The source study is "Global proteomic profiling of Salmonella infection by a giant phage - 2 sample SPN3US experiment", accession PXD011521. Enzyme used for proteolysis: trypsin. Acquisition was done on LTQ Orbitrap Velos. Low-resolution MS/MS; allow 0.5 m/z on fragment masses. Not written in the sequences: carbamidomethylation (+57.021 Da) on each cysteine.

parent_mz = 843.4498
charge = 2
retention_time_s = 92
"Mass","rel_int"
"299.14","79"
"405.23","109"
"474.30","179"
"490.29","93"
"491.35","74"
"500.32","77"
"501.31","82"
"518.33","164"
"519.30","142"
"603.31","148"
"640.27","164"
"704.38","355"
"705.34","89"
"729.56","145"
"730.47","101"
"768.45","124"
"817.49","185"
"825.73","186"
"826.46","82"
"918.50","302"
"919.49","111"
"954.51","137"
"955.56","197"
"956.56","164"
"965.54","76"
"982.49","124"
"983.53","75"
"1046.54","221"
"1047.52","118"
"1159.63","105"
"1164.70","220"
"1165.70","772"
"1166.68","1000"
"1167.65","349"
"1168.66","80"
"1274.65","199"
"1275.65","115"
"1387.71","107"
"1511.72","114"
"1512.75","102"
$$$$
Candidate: NLALDLQTLTEEAVR 99%
Molecular formula: C72H124N20O26; Mass error: -8.6 ppm; Observed mass: 1684.885 Da
Identified fragments:
ion	m/z
y4	474.30
y5 +E	603.31
y6 +T	704.38
y7 +L	817.49
y8 +T	918.50
y9 +Q	1046.54
y10 +L	1159.63
y11 +D	1274.65
y12 +L	1387.71
b3 +NLA	299.14
b6 +LDL	640.27
b7 +Q	768.45
b9 +TL	982.49
b14	1511.72
b9-17	965.54
a9	954.51
y6 iso1	705.34
y8 iso1	919.49
b9 iso1	983.53
y9 iso1	1047.52
y11 iso1	1275.65
b14 iso1	1512.75